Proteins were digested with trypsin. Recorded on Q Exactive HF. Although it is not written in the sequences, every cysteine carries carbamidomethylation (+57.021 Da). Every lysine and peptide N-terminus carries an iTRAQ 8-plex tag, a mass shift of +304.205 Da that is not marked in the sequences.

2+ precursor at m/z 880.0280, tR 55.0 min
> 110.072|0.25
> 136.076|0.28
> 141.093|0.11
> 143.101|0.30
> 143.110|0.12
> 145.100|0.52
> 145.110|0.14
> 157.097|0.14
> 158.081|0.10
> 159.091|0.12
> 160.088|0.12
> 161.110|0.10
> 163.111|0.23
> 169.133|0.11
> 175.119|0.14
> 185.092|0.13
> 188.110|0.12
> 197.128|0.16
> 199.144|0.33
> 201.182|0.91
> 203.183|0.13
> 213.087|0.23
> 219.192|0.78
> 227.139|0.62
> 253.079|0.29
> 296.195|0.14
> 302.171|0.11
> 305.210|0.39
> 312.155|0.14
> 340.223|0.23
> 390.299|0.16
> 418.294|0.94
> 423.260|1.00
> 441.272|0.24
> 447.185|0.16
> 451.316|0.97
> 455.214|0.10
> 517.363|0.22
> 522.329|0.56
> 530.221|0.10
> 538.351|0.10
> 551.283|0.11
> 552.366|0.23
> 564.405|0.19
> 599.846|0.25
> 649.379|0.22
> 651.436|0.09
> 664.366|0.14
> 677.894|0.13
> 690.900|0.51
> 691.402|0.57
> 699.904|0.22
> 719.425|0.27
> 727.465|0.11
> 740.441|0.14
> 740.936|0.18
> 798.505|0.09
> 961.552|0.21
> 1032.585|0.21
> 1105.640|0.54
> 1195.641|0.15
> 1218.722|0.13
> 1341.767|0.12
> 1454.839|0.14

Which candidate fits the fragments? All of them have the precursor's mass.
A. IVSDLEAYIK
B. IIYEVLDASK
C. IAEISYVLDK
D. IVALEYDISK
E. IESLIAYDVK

A, peptide IVSDLEAYIK.

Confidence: 99%
Fragment annotation: 136.08 [immonium Y]; 305.21 [tag ion]; 390.30 [a1]; 418.29 [b1]; 451.32 [y1]; 517.36 [b2]; 564.41 [y2]; 719.43 [b4]; 727.47 [y3]; 798.51 [y4]; 961.55 [b6]; 1032.59 [b7]; 1195.64 [b8]; 1341.77 [y9]